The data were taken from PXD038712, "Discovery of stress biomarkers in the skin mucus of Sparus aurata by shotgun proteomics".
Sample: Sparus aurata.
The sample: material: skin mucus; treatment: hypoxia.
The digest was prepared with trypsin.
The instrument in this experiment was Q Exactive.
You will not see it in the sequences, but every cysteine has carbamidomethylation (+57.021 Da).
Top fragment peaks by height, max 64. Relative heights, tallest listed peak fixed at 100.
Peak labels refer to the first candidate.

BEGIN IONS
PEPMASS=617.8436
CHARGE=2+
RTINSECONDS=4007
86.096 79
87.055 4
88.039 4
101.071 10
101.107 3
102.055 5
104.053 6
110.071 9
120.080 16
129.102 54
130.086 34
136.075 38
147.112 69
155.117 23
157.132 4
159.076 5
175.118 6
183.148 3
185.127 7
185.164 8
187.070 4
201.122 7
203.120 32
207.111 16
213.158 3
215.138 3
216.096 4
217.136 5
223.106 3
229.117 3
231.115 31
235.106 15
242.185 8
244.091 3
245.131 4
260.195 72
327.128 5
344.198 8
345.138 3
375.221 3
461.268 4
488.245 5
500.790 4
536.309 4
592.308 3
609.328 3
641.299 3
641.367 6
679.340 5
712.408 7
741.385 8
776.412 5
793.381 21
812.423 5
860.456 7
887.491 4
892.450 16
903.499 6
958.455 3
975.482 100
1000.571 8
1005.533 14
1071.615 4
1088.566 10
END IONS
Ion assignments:
86.096: imm(L/I)
87.055: imm(N)
88.039: imm(D)
101.107: imm(K)
102.055: imm(E)
129.102: y1-18
130.086: y1-17
136.075: imm(Y)
147.112: y1
157.132: internal AL-28
185.127: internal AL
201.122: internal DI-28
207.111: a2
229.117: internal DI
235.106: b2
242.185: y2-18
260.195: y2
375.221: y3
488.245: b8^2+
500.790: y8^2+
536.309: y9^2+
609.328: precursor-17^2+
860.456: b7
887.491: y7
958.455: b8-17
975.482: b8
1000.571: y8
1071.615: y9
1088.566: b9
Best candidate: YALNRIEDIK (near certain, 99%)
Mods: none | Chemical formula: C55H91N15O17 | Monoisotopic mass: 1233.6717 Da | Error: +0.7 ppm | Cleavages seen: 6 of 9 | Protein match: Alpha-2-HS-glycoprotein 2 (LOC115571884, A0A671UQD9) | Precursor neutral mass: 1233.673 Da | Residues whose order the peaks leave open: N4-E7
Probable co-eluting peptide: VMLVNSMNTVK (2+), giving b2 231.115, b3 344.198, y4 461.268, y5 592.308, y6 679.340, y7 793.381, y8 892.450, y9 1005.533